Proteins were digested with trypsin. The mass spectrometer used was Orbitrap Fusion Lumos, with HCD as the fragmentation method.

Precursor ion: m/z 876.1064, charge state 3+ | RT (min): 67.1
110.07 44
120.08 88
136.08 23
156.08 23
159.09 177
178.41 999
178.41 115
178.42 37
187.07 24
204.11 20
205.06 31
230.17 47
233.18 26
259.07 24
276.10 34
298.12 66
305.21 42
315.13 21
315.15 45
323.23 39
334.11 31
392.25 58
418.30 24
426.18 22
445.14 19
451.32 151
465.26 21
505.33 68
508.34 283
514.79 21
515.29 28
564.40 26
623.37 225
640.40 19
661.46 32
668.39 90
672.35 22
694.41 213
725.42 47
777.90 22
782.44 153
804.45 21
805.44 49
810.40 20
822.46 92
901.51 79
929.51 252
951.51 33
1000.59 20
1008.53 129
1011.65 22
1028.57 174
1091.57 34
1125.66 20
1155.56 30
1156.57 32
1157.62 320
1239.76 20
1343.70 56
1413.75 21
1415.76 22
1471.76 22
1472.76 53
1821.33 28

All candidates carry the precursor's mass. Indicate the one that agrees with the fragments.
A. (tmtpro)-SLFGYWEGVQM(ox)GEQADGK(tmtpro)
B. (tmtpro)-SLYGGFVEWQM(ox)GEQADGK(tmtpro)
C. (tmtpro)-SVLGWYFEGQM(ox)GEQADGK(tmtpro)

(B)

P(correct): 0.99
Matched peaks: immonium F at 120.08, immonium Y at 136.08, immonium W at 159.09, int. GE at 187.07, int. M(ox)G at 205.06, int. QM(ox) at 276.10, whole tag at 305.21, int. GEQ at 315.13, int. WQ at 315.15, int. M(ox)GE at 334.11, b1 at 392.25, y1 at 451.32, b2 at 505.33, y2 at 508.34, y3 at 623.37, a3 at 640.40, b3 at 668.39, y4 at 694.41, b4 at 725.42, b5 at 782.44, y5-H2O at 804.45, y5-NH3 at 805.44, y5 at 822.46, a6 at 901.51, b6 at 929.51, y6 at 951.51, y7 at 1008.53, b7 at 1028.57, y8-CH4SO at 1091.57, y8 at 1155.56, y8+i at 1156.57, b8 at 1157.62, b9 at 1343.70, b10 at 1471.76